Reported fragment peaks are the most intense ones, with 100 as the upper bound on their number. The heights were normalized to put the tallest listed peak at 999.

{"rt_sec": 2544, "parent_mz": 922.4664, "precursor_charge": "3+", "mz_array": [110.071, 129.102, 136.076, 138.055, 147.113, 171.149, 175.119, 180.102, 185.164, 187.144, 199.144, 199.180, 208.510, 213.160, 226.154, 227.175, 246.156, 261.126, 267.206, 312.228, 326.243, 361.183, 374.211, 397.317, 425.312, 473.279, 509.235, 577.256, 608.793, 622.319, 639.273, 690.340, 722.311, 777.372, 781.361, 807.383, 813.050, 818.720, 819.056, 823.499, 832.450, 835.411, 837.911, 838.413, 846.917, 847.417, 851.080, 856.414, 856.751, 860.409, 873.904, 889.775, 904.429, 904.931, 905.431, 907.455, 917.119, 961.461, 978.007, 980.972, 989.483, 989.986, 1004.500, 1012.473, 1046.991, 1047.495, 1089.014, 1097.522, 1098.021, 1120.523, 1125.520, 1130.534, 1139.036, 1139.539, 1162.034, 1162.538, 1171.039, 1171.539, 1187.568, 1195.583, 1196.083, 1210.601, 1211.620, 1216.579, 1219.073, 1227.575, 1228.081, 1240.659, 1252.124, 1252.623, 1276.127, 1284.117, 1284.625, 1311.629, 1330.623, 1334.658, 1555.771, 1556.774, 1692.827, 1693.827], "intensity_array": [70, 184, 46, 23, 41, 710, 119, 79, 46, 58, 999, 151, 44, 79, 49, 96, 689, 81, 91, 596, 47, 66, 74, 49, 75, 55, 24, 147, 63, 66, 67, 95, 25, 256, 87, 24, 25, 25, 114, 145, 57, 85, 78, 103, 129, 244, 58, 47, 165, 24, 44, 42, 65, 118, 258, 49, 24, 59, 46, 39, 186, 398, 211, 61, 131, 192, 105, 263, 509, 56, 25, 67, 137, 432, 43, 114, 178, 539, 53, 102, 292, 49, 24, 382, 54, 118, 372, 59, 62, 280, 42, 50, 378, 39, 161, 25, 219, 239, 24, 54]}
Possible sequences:
1. VVLLM[+15.9949]TDGIDHPKNPDVQSISEDAR (prob. 0.99)
Mods: oxidation on M5; Chemical formula: C117H193N33O42S; Mass error: +2.6 ppm; Intensity explained: 67%; Bonds covered: 19 of 24; From protein: Collagen alpha-1(XXVIII) chain (COL28A1, Q2UY09); Residues: 155-179; Species: Homo sapiens; Order not shown by the fragments: G8-I9, P12-K13, P15-D16, S21-E22
Peak annotations:
m/z 110.07: imm H
m/z 171.15: a2
m/z 175.12: y1
m/z 185.16: int. VL-CO
m/z 199.14: b2
m/z 199.18: int. LL-CO
m/z 213.16: int. VL
m/z 226.15: int. PK
m/z 227.18: int. LL
m/z 246.16: y2
m/z 261.13: int. LM[+15.9949]
m/z 312.23: b3
m/z 326.24: int. VLL
m/z 361.18: y3
m/z 374.21: int. LLM[+15.9949]
m/z 397.32: a4
m/z 425.31: b4
m/z 473.28: int. VLLM[+15.9949]
m/z 577.26: y5
m/z 608.79: y11²⁺
m/z 690.34: y6
m/z 777.37: y7
m/z 818.72: y22³⁺
m/z 837.91: y15-H2O²⁺
m/z 838.41: y15-H2O²⁺ iso1
m/z 846.92: y15²⁺
m/z 847.42: y15²⁺ iso1
m/z 856.41: y23³⁺
m/z 904.43: y16²⁺
m/z 904.93: y16²⁺ iso1
m/z 905.43: y8
m/z 980.97: y18-NH3²⁺
m/z 989.48: y18²⁺
m/z 989.99: y18²⁺ iso1
m/z 1004.50: y9
m/z 1046.99: y19²⁺
m/z 1047.50: y19²⁺ iso1
m/z 1089.01: y20-NH3²⁺
m/z 1097.52: y20²⁺
m/z 1098.02: y20²⁺ iso1
m/z 1139.04: y21-CH4SO²⁺
m/z 1162.03: y21-H2O²⁺
m/z 1162.54: y21-H2O²⁺ iso1
m/z 1171.04: y21²⁺
m/z 1195.58: y22-CH4SO²⁺
m/z 1216.58: y11
m/z 1219.07: y22-NH3²⁺
m/z 1227.58: y22²⁺
m/z 1252.12: y23-CH4SO²⁺
m/z 1284.12: y23²⁺
m/z 1330.62: y12
m/z 1555.77: y14
m/z 1556.77: y14 iso1
m/z 1692.83: y15

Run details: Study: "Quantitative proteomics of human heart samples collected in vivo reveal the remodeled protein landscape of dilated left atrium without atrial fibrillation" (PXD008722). The sample was obtained from Homo sapiens. Sample details: material: right atrium biopsy; clinical group: mitral valve regurgitation; fraction: 4. The sample was digested using trypsin. Peptides were fragmented with HCD and the spectra were recorded on Q Exactive.